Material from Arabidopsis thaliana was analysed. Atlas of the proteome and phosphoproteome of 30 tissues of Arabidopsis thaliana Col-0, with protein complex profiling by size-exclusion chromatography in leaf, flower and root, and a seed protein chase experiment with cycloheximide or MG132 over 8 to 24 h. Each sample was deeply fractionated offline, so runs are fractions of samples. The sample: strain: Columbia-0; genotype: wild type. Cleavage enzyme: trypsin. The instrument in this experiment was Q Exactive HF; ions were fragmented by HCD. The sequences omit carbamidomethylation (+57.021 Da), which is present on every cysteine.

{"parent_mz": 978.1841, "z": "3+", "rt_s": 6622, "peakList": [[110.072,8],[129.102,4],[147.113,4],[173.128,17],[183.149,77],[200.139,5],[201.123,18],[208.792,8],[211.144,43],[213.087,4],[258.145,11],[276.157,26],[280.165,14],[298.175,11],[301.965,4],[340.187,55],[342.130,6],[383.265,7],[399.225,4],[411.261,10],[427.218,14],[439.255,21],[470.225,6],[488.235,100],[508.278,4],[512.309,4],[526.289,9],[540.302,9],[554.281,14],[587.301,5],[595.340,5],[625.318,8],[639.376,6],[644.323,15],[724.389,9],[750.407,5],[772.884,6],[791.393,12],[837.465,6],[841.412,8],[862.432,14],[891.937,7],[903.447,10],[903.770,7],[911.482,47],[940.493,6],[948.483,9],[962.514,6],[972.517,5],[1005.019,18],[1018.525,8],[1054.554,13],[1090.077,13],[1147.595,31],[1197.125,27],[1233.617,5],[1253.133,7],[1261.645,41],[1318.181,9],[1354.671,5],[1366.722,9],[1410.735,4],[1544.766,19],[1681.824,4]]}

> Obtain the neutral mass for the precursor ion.
2931.530 Da, i.e. (m/z − 1.00728) × 3.

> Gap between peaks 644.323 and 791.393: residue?
Observed 147.070, residue mass 147.068, matched to phenylalanine (F).

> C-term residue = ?
K, lysine.

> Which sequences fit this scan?
ISPIEVDAVLLTHPDVSQGVAFGVPDEK (prob. 0.99)

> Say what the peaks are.
| m/z | ion |
|---|---|
| 147.113 | y1 |
| 276.157 | y2 |
| 488.235 | y4 |
| 587.301 | y5 |
| 644.323 | y6 |
| 791.393 | y7 |
| 862.432 | y8 |
| 1018.525 | y10 |
| 1233.617 | y12 |
| 1544.766 | y15 |
| 772.884 | y15(2+) |
| 1681.824 | y16 |
| 841.412 | y16(2+) |
| 891.937 | y17(2+) |
| 948.483 | y18(2+) |
| 1005.019 | y19(2+) |
| 1054.554 | y20(2+) |
| 1090.077 | y21(2+) |
| 1147.595 | y22(2+) |
| 1197.125 | y23(2+) |
| 1261.645 | y24(2+) |
| 1318.181 | y25(2+) |
| 1366.722 | y26(2+) |
| 911.482 | y26(3+) |
| 940.493 | y27(3+) |
| 201.123 | b2 |
| 298.175 | b3 |
| 411.261 | b4 |
| 540.302 | b5 |
| 639.376 | b6 |
| 129.102 | y1-H2O |
| 258.145 | y2-H2O |
| 470.225 | y4-H2O |
| 1253.133 | y24-NH3(2+) |
| 280.165 | b3-H2O |
| 173.128 | a2 |
| 383.265 | a4 |
| 512.309 | a5 |
| 972.517 | prec-NH3(3+) |
| 183.149 | internal-PI-CO |
| 211.144 | internal-PI |
| 213.087 | internal-PD |
| 340.187 | internal-PIE |
| 342.130 | internal-PDE |
| 399.225 | internal-DAVL |
| 427.218 | internal-SPIE |
| 439.255 | internal-PIEV |
| 554.281 | internal-PIEVD |
| 625.318 | internal-PIEVDA |
| 110.072 | imm. H |